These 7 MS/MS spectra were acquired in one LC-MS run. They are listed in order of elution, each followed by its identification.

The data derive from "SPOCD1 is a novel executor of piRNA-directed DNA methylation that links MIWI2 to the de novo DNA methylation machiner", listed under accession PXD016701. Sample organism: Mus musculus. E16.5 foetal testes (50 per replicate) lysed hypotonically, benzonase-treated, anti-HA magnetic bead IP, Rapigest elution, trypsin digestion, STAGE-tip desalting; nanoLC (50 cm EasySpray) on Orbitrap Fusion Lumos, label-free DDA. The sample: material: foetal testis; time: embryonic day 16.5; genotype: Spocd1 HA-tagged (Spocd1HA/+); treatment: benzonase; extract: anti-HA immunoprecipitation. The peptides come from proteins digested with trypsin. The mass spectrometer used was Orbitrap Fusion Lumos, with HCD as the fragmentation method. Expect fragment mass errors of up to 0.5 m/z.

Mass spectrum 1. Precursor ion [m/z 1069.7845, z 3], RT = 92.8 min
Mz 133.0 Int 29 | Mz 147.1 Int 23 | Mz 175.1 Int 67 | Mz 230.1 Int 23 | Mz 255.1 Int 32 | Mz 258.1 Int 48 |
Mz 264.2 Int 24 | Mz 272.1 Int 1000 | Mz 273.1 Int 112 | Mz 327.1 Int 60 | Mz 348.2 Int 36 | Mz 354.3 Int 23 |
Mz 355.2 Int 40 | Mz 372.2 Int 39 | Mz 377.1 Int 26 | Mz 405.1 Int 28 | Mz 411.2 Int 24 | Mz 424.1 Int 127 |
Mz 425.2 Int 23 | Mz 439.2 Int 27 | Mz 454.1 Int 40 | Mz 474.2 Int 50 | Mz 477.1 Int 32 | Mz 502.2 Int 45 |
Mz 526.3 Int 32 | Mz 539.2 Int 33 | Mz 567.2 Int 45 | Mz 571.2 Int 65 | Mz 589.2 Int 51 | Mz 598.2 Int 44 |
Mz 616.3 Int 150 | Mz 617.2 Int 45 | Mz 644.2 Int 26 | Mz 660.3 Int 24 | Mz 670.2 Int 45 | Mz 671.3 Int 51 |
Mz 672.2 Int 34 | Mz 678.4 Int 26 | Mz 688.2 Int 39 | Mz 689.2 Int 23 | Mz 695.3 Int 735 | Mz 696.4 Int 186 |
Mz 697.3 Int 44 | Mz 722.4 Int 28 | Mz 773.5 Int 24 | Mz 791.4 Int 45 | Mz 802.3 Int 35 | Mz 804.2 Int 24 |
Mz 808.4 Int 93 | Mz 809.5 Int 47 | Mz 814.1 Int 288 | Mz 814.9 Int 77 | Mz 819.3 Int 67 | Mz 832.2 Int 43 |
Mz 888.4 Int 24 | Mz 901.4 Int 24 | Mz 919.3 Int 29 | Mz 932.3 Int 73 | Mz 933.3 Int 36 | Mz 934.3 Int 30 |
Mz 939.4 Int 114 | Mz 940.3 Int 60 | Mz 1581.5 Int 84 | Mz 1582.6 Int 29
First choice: FSDGQHC[+57.0215]SSVC[+57.0215]SNDPPC[+57.0215]FSVMIPPNDPR (90%)
Monoisotopic mass: 3206.3314 Da; Share of listed intensity explained: 60%; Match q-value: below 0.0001; Protein: Peroxidasin homolog (Pxdn, Q3UQ28)
Annotated peaks: [(175.1, "y1"), (255.1, "y2-NH3"), (272.1, "y2"), (348.2, "y6²⁺"), (598.2, "y5"), (678.4, "y6-NH3"), (695.3, "y6"), (696.4, "y6+i"), (808.4, "y7"), (809.5, "y7+i"), (814.1, "y14²⁺"), (832.2, "b7"), (888.4, "b16²⁺"), (901.4, "b8-H2O"), (919.3, "b8"), (939.4, "y8"), (940.3, "y8+i"), (1581.5, "b14"), (1582.6, "b14+i")]

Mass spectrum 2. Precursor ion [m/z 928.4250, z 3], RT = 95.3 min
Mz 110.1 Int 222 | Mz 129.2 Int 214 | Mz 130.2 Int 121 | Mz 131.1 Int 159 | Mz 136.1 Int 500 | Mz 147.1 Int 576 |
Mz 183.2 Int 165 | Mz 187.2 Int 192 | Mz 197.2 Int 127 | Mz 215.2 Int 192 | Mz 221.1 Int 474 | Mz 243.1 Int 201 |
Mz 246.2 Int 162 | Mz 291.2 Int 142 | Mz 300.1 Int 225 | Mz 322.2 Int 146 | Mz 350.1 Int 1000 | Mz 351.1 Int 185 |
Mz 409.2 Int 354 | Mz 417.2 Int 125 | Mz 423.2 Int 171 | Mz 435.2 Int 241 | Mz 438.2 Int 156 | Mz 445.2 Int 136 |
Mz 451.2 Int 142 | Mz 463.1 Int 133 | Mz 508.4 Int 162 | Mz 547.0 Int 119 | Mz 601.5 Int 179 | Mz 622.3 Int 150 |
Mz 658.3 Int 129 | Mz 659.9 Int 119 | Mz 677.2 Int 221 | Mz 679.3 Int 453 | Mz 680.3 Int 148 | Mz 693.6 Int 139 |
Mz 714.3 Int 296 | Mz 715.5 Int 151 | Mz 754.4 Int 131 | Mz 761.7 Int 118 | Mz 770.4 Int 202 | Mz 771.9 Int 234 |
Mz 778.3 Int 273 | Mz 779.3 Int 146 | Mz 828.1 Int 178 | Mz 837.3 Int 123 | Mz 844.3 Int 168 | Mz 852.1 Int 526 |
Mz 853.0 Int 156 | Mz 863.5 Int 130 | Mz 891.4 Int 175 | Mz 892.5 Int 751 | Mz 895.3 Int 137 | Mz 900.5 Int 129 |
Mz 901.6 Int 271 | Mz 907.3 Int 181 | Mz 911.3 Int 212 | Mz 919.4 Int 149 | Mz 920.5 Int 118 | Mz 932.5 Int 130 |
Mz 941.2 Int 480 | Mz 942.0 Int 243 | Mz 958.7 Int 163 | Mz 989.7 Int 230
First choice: YGEIEEM[+15.9949]NVC[+57.0215]DNLGDHLVGNVYVK (99%)
Monoisotopic mass: 2782.2578 Da; Share of listed intensity explained: 53%; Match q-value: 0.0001
Annotated peaks: [(110.1, "H immonium"), (136.1, "Y immonium"), (147.1, "y1"), (221.1, "b2"), (246.2, "y2"), (322.2, "a3"), (350.1, "b3"), (351.1, "b3+i"), (409.2, "y3"), (445.2, "b4-H2O"), (463.1, "b4"), (508.4, "y4"), (622.3, "y5"), (679.3, "y6"), (680.3, "y6+i"), (714.3, "y13²⁺"), (771.9, "y14²⁺"), (778.3, "y7"), (779.3, "y7+i"), (852.1, "y15²⁺"), (891.4, "y8"), (892.5, "y16-H2O²⁺"), (901.6, "y16²⁺"), (958.7, "y17²⁺")]

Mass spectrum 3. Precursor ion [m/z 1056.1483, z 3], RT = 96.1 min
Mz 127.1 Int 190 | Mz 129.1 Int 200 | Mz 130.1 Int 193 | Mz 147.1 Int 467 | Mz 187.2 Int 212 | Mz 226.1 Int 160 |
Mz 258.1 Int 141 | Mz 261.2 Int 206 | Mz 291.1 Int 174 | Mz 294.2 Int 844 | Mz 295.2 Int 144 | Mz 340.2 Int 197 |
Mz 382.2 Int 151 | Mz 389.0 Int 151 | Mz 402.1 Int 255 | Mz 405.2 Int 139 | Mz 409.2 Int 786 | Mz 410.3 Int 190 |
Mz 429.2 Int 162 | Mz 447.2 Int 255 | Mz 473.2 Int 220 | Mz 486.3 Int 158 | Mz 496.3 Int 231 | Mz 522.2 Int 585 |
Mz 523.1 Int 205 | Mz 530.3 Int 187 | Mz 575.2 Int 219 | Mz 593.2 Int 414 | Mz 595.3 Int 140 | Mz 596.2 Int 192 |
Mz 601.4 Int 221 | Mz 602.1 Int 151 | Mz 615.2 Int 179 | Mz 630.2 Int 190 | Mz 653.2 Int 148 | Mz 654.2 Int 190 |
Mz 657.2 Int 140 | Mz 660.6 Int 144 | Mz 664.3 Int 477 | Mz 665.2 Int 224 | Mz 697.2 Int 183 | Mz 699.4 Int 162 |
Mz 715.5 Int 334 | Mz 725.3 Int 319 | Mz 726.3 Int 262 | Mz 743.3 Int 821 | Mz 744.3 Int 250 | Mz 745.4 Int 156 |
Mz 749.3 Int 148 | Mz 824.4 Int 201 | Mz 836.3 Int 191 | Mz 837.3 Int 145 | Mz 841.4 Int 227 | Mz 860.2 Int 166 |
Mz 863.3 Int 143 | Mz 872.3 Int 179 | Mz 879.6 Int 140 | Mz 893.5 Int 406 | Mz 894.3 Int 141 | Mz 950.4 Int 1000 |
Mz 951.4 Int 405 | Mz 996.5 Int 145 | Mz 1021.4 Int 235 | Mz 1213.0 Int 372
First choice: LFGEAGPAPGVGGGGGGGGGGGSSSSSSAGGGDAALDFK (90%)
Monoisotopic mass: 3165.4235 Da; Share of listed intensity explained: 55%; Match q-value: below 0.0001; Protein: MFLJ00246 protein (mFLJ00246, Q6KAP1)
Annotated peaks: [(129.1, "y1-H2O"), (147.1, "y1"), (261.2, "b2"), (294.2, "y2"), (409.2, "y3"), (410.3, "y3+i"), (429.2, "b4-H2O"), (447.2, "b4"), (522.2, "y4"), (523.1, "y4+i"), (575.2, "b6"), (593.2, "y5"), (664.3, "y6"), (665.2, "y6+i"), (725.3, "b8-H2O"), (743.3, "b8"), (744.3, "b8+i"), (836.3, "y8"), (893.5, "y9"), (894.3, "y9+i"), (950.4, "y10"), (951.4, "y10+i"), (996.5, "b11"), (1021.4, "y11")]

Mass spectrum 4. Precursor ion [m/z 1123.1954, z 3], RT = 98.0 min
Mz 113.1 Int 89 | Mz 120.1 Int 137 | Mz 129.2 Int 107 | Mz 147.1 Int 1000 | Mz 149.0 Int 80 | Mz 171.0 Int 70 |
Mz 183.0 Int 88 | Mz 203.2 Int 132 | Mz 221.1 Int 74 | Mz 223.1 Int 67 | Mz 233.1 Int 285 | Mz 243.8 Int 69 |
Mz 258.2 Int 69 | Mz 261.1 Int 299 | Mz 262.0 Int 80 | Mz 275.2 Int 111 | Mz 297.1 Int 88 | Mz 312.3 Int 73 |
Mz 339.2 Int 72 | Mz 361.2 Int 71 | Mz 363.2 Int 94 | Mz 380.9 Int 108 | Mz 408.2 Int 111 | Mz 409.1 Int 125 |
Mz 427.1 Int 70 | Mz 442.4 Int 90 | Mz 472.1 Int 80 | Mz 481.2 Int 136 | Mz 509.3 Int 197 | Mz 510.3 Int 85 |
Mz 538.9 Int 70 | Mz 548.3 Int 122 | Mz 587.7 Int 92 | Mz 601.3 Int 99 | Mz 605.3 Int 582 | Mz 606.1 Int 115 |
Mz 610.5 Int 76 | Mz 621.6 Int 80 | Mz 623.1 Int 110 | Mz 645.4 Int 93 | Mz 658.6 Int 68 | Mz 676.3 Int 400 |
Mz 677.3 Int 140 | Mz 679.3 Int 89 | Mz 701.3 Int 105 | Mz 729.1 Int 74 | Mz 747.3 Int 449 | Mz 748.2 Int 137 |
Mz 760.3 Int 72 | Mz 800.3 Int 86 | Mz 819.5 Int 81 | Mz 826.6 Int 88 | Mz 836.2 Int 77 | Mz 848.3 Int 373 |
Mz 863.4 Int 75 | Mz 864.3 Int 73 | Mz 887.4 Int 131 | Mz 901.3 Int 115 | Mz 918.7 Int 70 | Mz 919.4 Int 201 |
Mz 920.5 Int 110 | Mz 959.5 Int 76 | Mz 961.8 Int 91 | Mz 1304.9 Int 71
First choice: FLFTPLSTSATAASSSSNSSSTTTNATAAGSGEQK (90%)
Monoisotopic mass: 3366.5699 Da; Share of listed intensity explained: 62%; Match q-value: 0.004; Protein: Bromodomain PHD finger transcription factor (Bptf, A2A654)
Annotated peaks: [(120.1, "F immonium"), (129.2, "y1-H2O or y2-H2O²⁺"), (147.1, "y1"), (233.1, "a2"), (258.2, "y2-NH3"), (261.1, "b2"), (275.2, "y2"), (339.2, "y7²⁺"), (408.2, "b3"), (481.2, "a4"), (509.3, "b4"), (510.3, "b4+i"), (548.3, "y5"), (605.3, "y6"), (606.1, "y6+i"), (676.3, "y7"), (677.3, "y7+i"), (701.3, "b6-H2O"), (747.3, "y8"), (748.2, "y8+i"), (848.3, "y9"), (901.3, "y10-H2O"), (919.4, "y10"), (920.5, "y10+i")]

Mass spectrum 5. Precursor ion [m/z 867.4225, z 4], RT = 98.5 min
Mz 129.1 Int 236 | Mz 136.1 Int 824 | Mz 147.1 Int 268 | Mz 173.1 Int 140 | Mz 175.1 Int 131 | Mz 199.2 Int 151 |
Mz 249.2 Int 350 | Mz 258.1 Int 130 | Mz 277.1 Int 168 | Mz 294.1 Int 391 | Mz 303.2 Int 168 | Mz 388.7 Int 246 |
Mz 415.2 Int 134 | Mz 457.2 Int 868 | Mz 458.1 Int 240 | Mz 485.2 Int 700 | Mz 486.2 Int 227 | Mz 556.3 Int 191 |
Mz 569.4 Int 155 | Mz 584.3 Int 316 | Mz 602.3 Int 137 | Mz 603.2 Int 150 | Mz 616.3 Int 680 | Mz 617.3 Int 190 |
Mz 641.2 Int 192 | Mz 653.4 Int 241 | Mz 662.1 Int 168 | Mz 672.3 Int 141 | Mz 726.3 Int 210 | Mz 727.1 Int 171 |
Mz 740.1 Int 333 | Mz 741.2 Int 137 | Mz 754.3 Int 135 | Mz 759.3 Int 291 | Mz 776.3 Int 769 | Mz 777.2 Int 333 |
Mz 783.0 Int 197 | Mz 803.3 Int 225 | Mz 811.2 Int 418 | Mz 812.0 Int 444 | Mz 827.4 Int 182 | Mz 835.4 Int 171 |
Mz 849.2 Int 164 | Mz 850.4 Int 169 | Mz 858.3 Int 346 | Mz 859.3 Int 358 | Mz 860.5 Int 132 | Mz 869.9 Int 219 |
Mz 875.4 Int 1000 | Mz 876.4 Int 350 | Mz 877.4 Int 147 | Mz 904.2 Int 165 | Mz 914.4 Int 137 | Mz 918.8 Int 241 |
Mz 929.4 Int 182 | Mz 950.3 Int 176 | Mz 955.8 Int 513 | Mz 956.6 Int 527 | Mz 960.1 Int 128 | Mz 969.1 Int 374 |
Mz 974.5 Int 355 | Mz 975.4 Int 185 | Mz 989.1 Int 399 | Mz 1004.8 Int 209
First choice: EPLYVGVDDDKEVATVDGLEQGYVVC[+57.0215]PSEKR (99%)
Monoisotopic mass: 3465.6610 Da; Share of listed intensity explained: 53%; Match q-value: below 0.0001; Protein: ATP-dependent RNA helicase DDX18 (Ddx18, Q8K363)
Annotated peaks: [(136.1, "Y immonium"), (175.1, "y1"), (199.2, "a2"), (303.2, "y2"), (388.7, "y6²⁺"), (415.2, "y3-NH3"), (485.2, "b4-H2O"), (486.2, "b4-H2O+i"), (569.4, "y9²⁺"), (584.3, "b5-H2O"), (602.3, "b5"), (616.3, "y5"), (617.3, "y5+i"), (641.2, "b6-H2O"), (662.1, "y11²⁺"), (759.3, "y6-NH3"), (776.3, "y6"), (777.2, "y6+i"), (783.0, "y13²⁺ or y21-H2O³⁺"), (827.4, "y22³⁺"), (875.4, "y7"), (876.4, "y7+i"), (918.8, "y16²⁺"), (955.8, "y26³⁺"), (969.1, "y17²⁺"), (974.5, "y8"), (975.4, "y8+i"), (989.1, "y27³⁺"), (1004.8, "y18²⁺")]

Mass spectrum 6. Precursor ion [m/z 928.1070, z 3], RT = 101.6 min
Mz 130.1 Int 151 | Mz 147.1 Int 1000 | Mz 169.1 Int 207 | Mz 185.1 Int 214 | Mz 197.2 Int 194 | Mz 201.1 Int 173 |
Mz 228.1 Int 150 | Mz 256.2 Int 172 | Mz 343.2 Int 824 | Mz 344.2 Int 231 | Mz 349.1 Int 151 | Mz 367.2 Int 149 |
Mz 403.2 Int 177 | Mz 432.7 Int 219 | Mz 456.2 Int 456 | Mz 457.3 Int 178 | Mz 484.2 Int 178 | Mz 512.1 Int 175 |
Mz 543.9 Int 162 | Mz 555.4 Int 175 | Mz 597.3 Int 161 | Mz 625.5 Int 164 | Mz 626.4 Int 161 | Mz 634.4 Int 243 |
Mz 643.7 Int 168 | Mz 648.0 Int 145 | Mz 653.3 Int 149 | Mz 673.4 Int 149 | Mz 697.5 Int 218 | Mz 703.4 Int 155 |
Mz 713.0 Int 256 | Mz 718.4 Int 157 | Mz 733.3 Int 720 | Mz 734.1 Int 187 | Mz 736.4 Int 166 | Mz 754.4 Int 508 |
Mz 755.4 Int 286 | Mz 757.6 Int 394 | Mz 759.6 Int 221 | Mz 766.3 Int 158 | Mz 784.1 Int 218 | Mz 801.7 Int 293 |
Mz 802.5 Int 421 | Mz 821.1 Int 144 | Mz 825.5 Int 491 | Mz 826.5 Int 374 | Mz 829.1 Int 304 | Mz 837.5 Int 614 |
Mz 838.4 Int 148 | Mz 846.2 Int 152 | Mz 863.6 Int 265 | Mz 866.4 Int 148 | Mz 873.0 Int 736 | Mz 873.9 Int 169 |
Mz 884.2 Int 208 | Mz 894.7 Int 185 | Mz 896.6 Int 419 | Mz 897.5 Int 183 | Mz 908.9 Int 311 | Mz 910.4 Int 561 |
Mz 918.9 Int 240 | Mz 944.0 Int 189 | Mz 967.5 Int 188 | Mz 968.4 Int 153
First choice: SGGGGC[+57.0215]GGGGSYSASSSSAAAAAAAAGAAVLPVK (90%)
Monoisotopic mass: 2781.2988 Da; Share of listed intensity explained: 39%; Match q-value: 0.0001; Protein: Polycomb protein Suz12 (Suz12, Q80U70)
Annotated peaks: [(130.1, "y1-NH3 or b4²⁺"), (147.1, "y1"), (343.2, "y3"), (456.2, "y4"), (457.3, "y4+i"), (555.4, "y5"), (697.5, "y7"), (754.4, "y8"), (755.4, "y8+i"), (766.3, "b19²⁺"), (825.5, "y9"), (837.5, "b21²⁺"), (873.0, "b22²⁺"), (896.6, "y10"), (897.5, "y10+i"), (944.0, "b24²⁺"), (967.5, "y11")]

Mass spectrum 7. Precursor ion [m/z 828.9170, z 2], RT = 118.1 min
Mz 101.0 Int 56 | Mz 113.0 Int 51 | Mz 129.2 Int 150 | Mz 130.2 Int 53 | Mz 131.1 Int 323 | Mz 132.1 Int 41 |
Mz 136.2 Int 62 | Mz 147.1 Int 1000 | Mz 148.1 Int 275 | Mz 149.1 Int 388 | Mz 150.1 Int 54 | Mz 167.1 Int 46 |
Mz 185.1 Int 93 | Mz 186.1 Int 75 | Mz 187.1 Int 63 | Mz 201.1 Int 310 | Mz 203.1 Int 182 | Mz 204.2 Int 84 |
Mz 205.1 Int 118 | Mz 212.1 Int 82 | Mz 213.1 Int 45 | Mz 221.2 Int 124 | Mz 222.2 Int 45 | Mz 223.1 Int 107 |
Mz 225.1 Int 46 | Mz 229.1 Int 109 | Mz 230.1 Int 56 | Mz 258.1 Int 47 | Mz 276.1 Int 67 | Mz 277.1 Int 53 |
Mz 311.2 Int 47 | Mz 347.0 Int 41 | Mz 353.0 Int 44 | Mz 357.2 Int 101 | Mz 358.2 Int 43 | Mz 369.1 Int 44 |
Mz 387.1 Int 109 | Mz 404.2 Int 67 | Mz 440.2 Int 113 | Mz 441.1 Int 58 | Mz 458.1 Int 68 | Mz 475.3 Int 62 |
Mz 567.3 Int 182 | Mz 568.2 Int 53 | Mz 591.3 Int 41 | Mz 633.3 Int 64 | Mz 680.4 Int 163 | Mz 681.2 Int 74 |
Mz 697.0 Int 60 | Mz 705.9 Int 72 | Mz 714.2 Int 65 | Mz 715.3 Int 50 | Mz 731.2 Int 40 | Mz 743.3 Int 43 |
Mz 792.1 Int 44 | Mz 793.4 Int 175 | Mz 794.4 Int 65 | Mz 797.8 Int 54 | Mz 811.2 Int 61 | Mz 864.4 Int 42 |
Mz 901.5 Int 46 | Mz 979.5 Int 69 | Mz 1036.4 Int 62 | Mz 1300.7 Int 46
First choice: DLQTYGWLLYQEK (99%)
Monoisotopic mass: 1655.8195 Da; Share of listed intensity explained: 46%; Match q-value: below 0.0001; Protein: ATP-dependent RNA helicase DHX29 (Dhx29, Q6PGC1)
Annotated peaks: [(129.2, "y1-H2O"), (136.2, "Y immonium"), (147.1, "y1"), (201.1, "a2"), (212.1, "b2-NH3"), (229.1, "b2"), (258.1, "y2-H2O"), (276.1, "y2"), (357.2, "b3"), (404.2, "y3"), (440.2, "b4-H2O"), (458.1, "b4"), (567.3, "y4"), (568.2, "y4+i"), (680.4, "y5"), (681.2, "y5+i"), (793.4, "y6"), (794.4, "y6+i"), (864.4, "b7"), (979.5, "y7"), (1300.7, "y10")]